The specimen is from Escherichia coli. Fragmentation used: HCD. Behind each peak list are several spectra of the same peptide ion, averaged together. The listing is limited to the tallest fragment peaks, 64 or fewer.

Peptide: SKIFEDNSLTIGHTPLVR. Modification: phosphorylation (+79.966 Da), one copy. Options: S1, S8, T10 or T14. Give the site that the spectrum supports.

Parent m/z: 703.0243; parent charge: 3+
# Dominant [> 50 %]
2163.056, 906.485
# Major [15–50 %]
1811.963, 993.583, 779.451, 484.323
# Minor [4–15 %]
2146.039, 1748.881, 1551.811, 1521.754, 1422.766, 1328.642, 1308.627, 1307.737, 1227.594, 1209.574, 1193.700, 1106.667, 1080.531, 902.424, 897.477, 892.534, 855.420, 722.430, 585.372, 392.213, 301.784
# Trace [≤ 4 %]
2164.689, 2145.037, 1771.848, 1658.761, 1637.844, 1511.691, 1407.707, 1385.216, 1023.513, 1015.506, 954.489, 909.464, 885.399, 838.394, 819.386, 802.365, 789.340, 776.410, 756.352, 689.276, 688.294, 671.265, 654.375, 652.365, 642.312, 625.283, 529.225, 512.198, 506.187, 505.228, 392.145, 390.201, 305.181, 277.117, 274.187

Take y16++ at 906.485, y11+ at 1193.700 and y16+ at 1811.963: this evidence fits S1 and not S8. Localization to S1 is in line with y16++ at 906.485, y9+ at 993.583 and y16+ at 1811.963; localization to T10 is not. ion(s): y7+ at 779.451, y16++ at 906.485 and y16+ at 1811.963 | fits: S1 | does not fit: T14. The site is S1: S(+79.97)KIFEDNSLTIGHTPLVR.

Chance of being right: 0.99
Peak labels:
y2+ 274.187
y4+ 484.323
y5+ 585.372
y6+ 722.430
y7+ 779.451
y8+ 892.534
y9+ 993.583
y10+ 1106.667
y11+ 1193.700
y12+ 1307.737
y12++ 654.375
y13+ 1422.766
y14+ 1551.811
y14++ 776.410
y16+ 1811.963
y16++ 906.485
y16-H2O++ 897.477
internal FE 277.117
internal IFE 390.201
internal FED 392.145
internal IFED 505.228
internal FEDN 506.187